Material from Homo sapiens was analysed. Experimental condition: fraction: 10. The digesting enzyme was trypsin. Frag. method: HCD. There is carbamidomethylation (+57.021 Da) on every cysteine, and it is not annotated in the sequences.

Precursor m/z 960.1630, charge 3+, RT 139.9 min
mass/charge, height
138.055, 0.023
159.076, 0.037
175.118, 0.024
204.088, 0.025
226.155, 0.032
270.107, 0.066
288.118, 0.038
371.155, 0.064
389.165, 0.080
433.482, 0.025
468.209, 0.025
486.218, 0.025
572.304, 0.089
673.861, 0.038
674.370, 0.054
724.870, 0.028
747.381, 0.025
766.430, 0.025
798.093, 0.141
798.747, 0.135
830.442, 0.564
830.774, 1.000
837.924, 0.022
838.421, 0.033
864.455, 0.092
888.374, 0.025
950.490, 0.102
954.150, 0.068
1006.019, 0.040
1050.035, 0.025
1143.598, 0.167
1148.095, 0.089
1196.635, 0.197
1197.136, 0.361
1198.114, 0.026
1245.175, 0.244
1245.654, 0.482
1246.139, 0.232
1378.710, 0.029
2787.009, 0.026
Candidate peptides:
* ASETPPPVAQPKPEAPHPGLETTLQER picked at isotope +1	90%
Mods: none
Theoretical neutral mass: 2876.4668 Da
Bond coverage: 11 of 26
Source protein: Coiled-coil and C2 domain-containing protein 1A (CC2D1A, Q6P1N0)
Protein positions: 117-143
Organism: Homo sapiens
Observed mass: 2877.467 Da (M+1 peak)
Interpreted peaks: 1197.14 = y_22^2 13C; 1196.64 = y_22^2; 1143.60 = y_10; 950.49 = y_17^2; 572.30 = y_10^2; 1148.10 = y_21^2; 389.17 = b_4; 954.15 = p-NH3^3; 270.11 = b_3-H2O; 371.16 = b_4-H2O; 1006.02 = y_18-NH3^2; 288.12 = b_3; 159.08 = b_2; 838.42 = y_15^2 13C; 724.87 = y_13^2; 468.21 = b_5-H2O; 1050.04 = y_19^2; 486.22 = b_5; 175.12 = y_1; 837.92 = y_15^2